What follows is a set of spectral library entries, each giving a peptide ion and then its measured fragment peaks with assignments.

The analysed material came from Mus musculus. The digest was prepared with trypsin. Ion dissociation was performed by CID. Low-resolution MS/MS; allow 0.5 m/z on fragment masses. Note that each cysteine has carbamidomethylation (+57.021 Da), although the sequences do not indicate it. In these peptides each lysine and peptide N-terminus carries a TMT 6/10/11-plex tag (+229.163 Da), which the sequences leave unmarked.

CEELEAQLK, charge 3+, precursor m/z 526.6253
<peaks>
309.18 ... 4 y3^2+
344.60 ... 3 y4^2+
375.41 ... 3
376.23 ... 45 y1
377.21 ... 5 y1 isotope
445.68 ... 10 b5^2+
473.14 ... 6
481.19 ... 22 b6^2+
484.85 ... 7
489.23 ... 17 y2
490.28 ... 4 y2 isotope
491.44 ... 5
493.97 ... 10
500.29 ... 4
505.54 ... 100
506.56 ... 4
508.71 ... 8
509.40 ... 9
510.01 ... 3
511.63 ... 12
514.62 ... 8
516.27 ... 13
517.83 ... 5
520.57 ... 17 precursor-18^3+
531.36 ... 4
536.99 ... 4
537.89 ... 8
545.19 ... 17 b7^2+
601.75 ... 68 b8^2+
603.05 ... 3
617.20 ... 4 y3
619.05 ... 9
628.06 ... 8
632.30 ... 14
648.94 ... 4
670.87 ... 4
678.87 ... 4
761.11 ... 3
770.33 ... 4
890.12 ... 8
</peaks>
Probability: 0.98

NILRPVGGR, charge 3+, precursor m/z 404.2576
<peaks>
175.22 ... 3 y1
230.26 ... 3
243.26 ... 7 y5^2+
253.26 ... 4
289.18 ... 9 y3
312.76 ... 4
344.25 ... 7 b1
349.83 ... 10
350.96 ... 10
353.73 ... 3
363.84 ... 73 b4^2+
368.82 ... 8
376.36 ... 9
377.95 ... 12 y7^2+
383.05 ... 9
384.49 ... 13
386.23 ... 8
388.36 ... 6 y4
389.62 ... 5
390.50 ... 6
393.60 ... 4
395.60 ... 14
398.44 ... 16 precursor-18^3+
434.54 ... 6 y8^2+
447.90 ... 5
457.26 ... 28 b2
458.21 ... 4 b2 isotope
461.82 ... 7 b6^2+
468.17 ... 3
485.41 ... 81 y5
490.31 ... 9 b7^2+
491.32 ... 7
504.87 ... 5
518.99 ... 26 b8^2+
527.76 ... 100
570.22 ... 12 b3
571.26 ... 5 b3 isotope
587.33 ... 6
624.21 ... 5
709.53 ... 8
</peaks>
Probability: 0.99

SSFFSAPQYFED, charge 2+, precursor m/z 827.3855
<peaks>
370.03 ... 8
441.16 ... 12
551.19 ... 7 b3
554.13 ... 9
612.35 ... 6
621.33 ... 11
665.12 ... 10
696.34 ... 19
698.35 ... 8 b4
760.81 ... 32
766.37 ... 8
785.08 ... 10 b5
789.64 ... 15
792.26 ... 12
798.35 ... 91 y6
801.21 ... 9
806.54 ... 24
809.96 ... 9
811.19 ... 12
812.46 ... 7
818.72 ... 10
821.42 ... 9
856.26 ... 94 b6
857.19 ... 11 b6 isotope
858.69 ... 34
868.87 ... 7
877.23 ... 11
895.54 ... 100
923.45 ... 16
924.12 ... 14
935.02 ... 12
939.94 ... 6
941.65 ... 10
991.52 ... 12
1019.52 ... 11
1076.33 ... 7
1117.32 ... 7
1163.53 ... 6
1244.56 ... 17 b9
1391.54 ... 8 b10
</peaks>
Probability: 0.99

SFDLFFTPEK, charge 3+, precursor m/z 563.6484
<peaks>
301.83 ... 56 y3^2+
352.37 ... 21 y4^2+
376.25 ... 7 y1
416.85 ... 2
425.90 ... 5 y5^2+
457.94 ... 2
493.89 ... 16 b6^2+
505.16 ... 5 y2
507.25 ... 10
514.26 ... 2
522.24 ... 2
528.39 ... 3
530.55 ... 5
535.34 ... 2
536.29 ... 3
540.17 ... 2
542.76 ... 2
544.10 ... 62 b7^2+
544.77 ... 48
546.11 ... 5
547.01 ... 2
549.17 ... 2
551.71 ... 4
554.58 ... 4
555.23 ... 4
557.03 ... 4
557.77 ... 100 precursor-18^3+
558.83 ... 2
583.94 ... 3
601.05 ... 2
602.19 ... 43 y3
603.23 ... 15 y3 isotope
657.72 ... 4
703.23 ... 5 y4
839.16 ... 5 b5
840.16 ... 2 b5 isotope
986.22 ... 5 b6
987.36 ... 5
1087.27 ... 10 b7
1088.52 ... 11
</peaks>
Probability: 0.98

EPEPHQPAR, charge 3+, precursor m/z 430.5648
<peaks>
175.11 ... 3 y1
235.19 ... 6
304.83 ... 4 y5^2+
309.88 ... 3
343.26 ... 14 y3
344.42 ... 9
353.32 ... 100 y6^2+
358.29 ... 4
359.19 ... 8 b1
363.19 ... 12
367.32 ... 2
380.34 ... 12
394.62 ... 2
395.38 ... 5
396.20 ... 8
396.89 ... 2
398.25 ... 11
410.39 ... 16 b5^2+
412.64 ... 5
415.83 ... 5
418.91 ... 5
420.68 ... 10
421.77 ... 10
424.80 ... 27 precursor-18^3+
453.26 ... 2
454.28 ... 2
464.39 ... 19
466.34 ... 11 y8^2+
471.24 ... 17 y4
472.22 ... 2 y4 isotope
474.35 ... 15 b6^2+
514.64 ... 3
544.50 ... 2
558.49 ... 7 b8^2+
566.77 ... 8
567.96 ... 10
584.47 ... 5
585.22 ... 51 b3
586.16 ... 8 b3 isotope
608.48 ... 3
</peaks>
Probability: 0.99